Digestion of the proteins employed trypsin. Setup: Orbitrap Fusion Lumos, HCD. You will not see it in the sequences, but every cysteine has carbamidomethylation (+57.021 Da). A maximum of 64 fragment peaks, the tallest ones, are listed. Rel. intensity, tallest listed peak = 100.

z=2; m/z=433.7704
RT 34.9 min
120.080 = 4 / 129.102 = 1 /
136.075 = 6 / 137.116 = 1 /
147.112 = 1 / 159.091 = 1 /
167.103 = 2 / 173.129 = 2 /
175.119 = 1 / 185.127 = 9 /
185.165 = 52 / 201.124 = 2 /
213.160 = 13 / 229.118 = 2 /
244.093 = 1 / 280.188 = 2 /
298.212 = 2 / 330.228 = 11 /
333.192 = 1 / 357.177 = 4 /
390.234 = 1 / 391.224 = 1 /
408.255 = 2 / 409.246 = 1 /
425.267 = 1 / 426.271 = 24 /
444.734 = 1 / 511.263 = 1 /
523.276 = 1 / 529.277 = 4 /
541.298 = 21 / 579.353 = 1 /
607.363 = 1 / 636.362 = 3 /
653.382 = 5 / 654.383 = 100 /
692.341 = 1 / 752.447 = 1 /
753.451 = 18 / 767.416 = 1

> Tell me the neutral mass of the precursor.
865.526 Da [(m/z − 1.00728) × 2].

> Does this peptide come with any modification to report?
Yes, modified as follows: a heavy SILAC label on R7.

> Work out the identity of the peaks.
y1 +R(+10) 185.127; y2 +L 298.212; y3 +Q 426.271; y4 +D 541.298; y5 +L 654.383; y6 +V 753.451; b2 +LV 213.160; y3-17 409.246; a2 185.165; int. LD-28 201.124; int. LD 229.118; int. DQ 244.093; int. LDQ 357.177

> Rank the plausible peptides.
LVLDQLR(+10)
How sure: 99%

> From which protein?
Ankyrin repeat and SAM domain-containing protein 3 (ANKS3, Q6ZW76), residues 569 to 575 (other genes whose proteins hold it: 3).

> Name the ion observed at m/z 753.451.
The ion y6 accounts for m/z 753.451: the last 6 residues (VLDQLR), charge 1+.